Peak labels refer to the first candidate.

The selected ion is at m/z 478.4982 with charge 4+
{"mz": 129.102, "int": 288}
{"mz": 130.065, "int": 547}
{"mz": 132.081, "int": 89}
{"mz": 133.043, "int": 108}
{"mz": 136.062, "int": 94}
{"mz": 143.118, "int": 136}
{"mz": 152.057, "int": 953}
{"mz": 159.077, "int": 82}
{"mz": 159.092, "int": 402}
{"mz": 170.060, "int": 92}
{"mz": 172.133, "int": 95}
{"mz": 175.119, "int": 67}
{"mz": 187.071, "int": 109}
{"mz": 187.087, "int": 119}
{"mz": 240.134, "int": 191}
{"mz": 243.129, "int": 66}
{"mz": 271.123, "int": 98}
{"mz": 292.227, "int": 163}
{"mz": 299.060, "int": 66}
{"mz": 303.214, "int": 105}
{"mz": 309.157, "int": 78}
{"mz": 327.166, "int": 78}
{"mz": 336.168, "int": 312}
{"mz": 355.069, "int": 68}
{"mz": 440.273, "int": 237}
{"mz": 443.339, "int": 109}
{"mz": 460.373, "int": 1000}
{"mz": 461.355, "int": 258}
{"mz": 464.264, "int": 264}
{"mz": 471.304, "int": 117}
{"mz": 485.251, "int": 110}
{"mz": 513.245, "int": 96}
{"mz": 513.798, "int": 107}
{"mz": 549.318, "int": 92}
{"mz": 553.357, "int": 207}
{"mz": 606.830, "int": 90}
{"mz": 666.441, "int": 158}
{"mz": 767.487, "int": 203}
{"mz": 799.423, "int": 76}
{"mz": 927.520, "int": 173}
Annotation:
303.21 y2 +RK
440.27 y3 +H
553.36 y4 +I
666.44 y5 +L
767.49 y6 +T
927.52 y7 +C[Carbamidomethyl]
464.26 y7^2+
513.80 y8^2+ +V
549.32 y9^2+ +A
606.83 y10^2+ +D
240.13 b2 +[Gln->pyro-Glu]-QK
327.17 b3 +S
513.25 b4 +W
129.10 y1-H2O
309.16 b3-H2O
485.25 a4
133.04 imm C(cam)
159.09 imm W
Candidates, best first:
1. [Gln->pyro-Glu]-QKSWWDAVC[Carbamidomethyl]TLIHRK [99%]
Intensity explained: 39%; Cleavages seen: 12 of 14

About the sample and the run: Sample source (organism): Homo sapiens. Conditions of this sample: material: peripheral blood mononuclear cells; treatment: untreated control; extract: nuclear proteins; method: Q Exactive LC-MS/MS. The proteins were cleaved with trypsin. Precursor fragmentation: HCD.